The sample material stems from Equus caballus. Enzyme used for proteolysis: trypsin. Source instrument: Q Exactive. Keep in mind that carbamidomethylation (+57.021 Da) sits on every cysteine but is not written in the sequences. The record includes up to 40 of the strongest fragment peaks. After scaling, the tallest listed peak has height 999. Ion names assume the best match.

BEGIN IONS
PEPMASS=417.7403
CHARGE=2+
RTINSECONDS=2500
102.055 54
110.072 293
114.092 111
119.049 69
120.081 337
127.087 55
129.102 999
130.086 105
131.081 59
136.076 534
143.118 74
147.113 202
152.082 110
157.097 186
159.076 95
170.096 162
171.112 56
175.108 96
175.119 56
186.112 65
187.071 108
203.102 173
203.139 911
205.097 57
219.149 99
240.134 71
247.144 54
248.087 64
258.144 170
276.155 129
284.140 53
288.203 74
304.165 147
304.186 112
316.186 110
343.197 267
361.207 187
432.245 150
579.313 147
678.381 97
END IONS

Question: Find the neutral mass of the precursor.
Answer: From (m/z − 1.00728) × 2 we get 833.466 Da.

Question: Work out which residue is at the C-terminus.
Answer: Lysine, i.e. K.

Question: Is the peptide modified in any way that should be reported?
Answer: Modifications to report: none.

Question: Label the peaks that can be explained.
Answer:
* 102.06 = immonium E
* 120.08 = immonium F
* 129.10 = a2
* 130.09 = y1-NH3
* 147.11 = y1
* 157.10 = b2
* 258.14 = y2-H2O
* 276.16 = y2
* 304.17 = int(VFG)
* 432.25 = y4
* 579.31 = y5
* 678.38 = y6

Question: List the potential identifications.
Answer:
1. GVVFGVEK, probability 0.99

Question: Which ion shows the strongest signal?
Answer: Peak at m/z 129.102, assigned a2: the first 2 residues (GV), charge 1+, minus CO.